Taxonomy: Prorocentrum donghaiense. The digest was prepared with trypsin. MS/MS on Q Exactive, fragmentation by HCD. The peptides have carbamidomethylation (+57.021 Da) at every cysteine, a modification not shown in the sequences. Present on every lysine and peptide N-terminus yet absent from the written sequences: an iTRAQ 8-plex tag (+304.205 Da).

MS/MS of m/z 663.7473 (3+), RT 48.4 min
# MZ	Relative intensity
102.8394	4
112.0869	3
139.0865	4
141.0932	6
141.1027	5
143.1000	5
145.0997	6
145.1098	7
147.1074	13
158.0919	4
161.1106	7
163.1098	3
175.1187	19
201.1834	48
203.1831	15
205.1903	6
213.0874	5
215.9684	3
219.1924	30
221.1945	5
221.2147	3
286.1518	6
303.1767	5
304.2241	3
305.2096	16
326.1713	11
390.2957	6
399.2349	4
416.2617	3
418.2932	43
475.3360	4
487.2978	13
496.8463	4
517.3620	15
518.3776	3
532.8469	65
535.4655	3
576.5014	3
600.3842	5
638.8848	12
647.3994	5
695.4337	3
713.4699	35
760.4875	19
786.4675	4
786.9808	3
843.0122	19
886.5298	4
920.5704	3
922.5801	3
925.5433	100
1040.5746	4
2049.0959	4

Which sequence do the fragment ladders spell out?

The 3+ precursor at m/z 663.7473 corresponds to a neutral mass of 1988.220 Da.

For the y series, read from the C-terminus and start from water plus a proton (19.018):
y1 175.1187: +156.1009 = R
y? 303.1767: +128.0580 = a gap that could be Q, or A + G
y? 416.2617: +113.0850 = L/I
y? 487.2978: +71.0361 = A
y? 600.3842: +113.0864 = L/I
y? 713.4699: +113.0857 = L/I
y? 925.5433: +212.0734 = a gap that could be D + P
y? 1040.5746: +115.0313 = D
From the final y ion to the full peptide (MH+): 948.65 = residues not identified by this step

b series, N-terminal residue first, counted from a proton (1.007):
b1 418.2932: +417.2859 = L/I with the terminal +304.21
b2 517.3620: +99.0688 = V

Joining the ladders at b 517.3620 and y 1040.5746: 432.30 = K(+304.21)

What the steps support is LVKD{212.0734}LLAL{128.0580}R; they leave the rest open. Read L as L or I.

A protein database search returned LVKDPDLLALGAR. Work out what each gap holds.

The gap of 212.0734 is PD, calculated 212.080.
The gap of 128.0580 is GA, calculated 128.059.
Whole peptide: calculated 1988.224 Da, measured 1988.220.

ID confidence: very high
Peak identities: 925.5433 y9; 532.8469 b4^2+; 418.2932 b1; 713.4699 y7; 175.1187 y1; 305.2096 tag ion; 517.3620 b2; 487.2978 y5; 638.8848 b6^2+; 326.1713 int. PDL; 390.2957 a1; 286.1518 y3-NH3; 647.3994 int. VKD; 213.0874 int. DP; 303.1767 y3; 600.3842 y6; 475.3360 b3^2+; 158.0919 y1-NH3; 1040.5746 y10; 786.4675 y12^2+; 399.2349 y4-NH3; 695.4337 b7^2+; 416.2617 y4; 112.0869 imm(R-NH3)